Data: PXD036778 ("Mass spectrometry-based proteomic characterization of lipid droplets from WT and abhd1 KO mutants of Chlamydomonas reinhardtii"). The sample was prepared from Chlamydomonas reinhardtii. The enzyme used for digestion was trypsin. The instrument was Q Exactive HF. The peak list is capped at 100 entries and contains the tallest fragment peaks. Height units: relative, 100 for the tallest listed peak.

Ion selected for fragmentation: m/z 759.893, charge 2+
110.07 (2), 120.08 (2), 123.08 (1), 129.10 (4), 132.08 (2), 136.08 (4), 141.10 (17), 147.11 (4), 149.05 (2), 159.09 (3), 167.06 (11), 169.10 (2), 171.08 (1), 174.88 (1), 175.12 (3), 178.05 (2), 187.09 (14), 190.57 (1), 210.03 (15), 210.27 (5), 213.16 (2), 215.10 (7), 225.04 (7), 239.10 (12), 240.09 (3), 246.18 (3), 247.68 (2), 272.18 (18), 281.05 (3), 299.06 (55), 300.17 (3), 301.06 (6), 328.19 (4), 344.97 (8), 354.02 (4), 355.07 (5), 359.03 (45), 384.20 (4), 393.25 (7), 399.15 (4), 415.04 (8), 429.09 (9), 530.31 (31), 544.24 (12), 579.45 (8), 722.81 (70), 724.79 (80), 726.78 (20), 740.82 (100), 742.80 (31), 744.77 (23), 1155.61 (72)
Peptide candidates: {"LWDSNM[Oxidation]LIHFVK": "90%"}
PTMs: oxidation on M6; Monoisotopic mass: 1517.7701 Da; Matched intensity: 20%; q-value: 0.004; Protein match: Betaine lipid synthase (BTA1, Q6DN05); Neutral mass: 1517.771 Da; Residues whose order the peaks leave open: L1-W2, D3-I8
Ions assigned: {"imm H": 110.07, "imm F": 120.08, "y1-H2O": 129.10, "y1": 147.11, "imm W": 159.09, "y2": 246.18, "a2": 272.18, "b2": 300.17, "y3": 393.25, "y4": 530.31, "y10-CH4SO": 1155.61}